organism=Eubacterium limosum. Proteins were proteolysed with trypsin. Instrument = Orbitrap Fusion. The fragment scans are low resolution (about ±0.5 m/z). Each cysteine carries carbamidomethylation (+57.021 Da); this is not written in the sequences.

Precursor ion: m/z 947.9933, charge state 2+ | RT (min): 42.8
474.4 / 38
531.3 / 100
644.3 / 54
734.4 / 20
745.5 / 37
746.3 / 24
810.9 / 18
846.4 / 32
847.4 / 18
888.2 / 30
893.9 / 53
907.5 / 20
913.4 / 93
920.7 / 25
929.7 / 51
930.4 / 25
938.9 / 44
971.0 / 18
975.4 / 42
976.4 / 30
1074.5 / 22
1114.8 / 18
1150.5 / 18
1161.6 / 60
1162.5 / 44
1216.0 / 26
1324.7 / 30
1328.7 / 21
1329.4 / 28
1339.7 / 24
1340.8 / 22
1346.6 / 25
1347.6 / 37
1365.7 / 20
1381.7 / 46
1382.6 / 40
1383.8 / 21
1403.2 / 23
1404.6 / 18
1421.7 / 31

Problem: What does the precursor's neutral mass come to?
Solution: First m/z − 1.00728, then × 2: 1893.972 Da.

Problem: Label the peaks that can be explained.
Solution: 474.4 is y4, 531.3 is y5, 644.3 is y6, 734.4 is b7, 745.5 is y7, 846.4 is y8, 847.4 is y8+i, 920.7 is b9, 938.9 is prec-H2O²⁺, 975.4 is y9, 976.4 is y9+i, 1074.5 is y10, 1150.5 is b11, 1161.6 is y11, 1162.5 is y11+i, 1324.7 is y12, 1346.6 is b13-H2O, 1381.7 is y13, 1382.6 is y13+i, 1421.7 is b14

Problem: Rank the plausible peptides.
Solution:
1. AETIVGYSVETTIGALDR: 99%